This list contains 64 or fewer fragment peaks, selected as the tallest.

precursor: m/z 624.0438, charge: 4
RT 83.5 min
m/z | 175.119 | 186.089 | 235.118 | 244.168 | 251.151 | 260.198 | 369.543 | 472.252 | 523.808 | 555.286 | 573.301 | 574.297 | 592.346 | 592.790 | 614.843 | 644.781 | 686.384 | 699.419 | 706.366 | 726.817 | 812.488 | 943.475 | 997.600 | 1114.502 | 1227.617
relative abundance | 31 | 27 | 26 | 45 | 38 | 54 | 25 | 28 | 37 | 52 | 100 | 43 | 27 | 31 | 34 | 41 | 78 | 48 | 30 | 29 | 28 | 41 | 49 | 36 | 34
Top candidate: RVSETLQEVYSSDWDGHEDLK, 0.90
Theoretical neutral mass: 2492.1456 Da | Precursor mass error: +0.2 ppm | Protein's organism: Mus musculus | Order not fixed by the main ion series: R1-E4, Q7-E8, V9-Y10, D13-D19, L20-K21
Fragment annotation: 260.198 -> y2, 472.252 -> b4, 555.286 -> b5-H2O, 573.301 -> b5, 644.781 -> y11++, 686.384 -> b6, 943.475 -> b8, 1114.502 -> y9

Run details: Organism: Mus musculus. For digestion, trypsin was used. Fragment spectra were generated by HCD and measured on Orbitrap Exploris 480.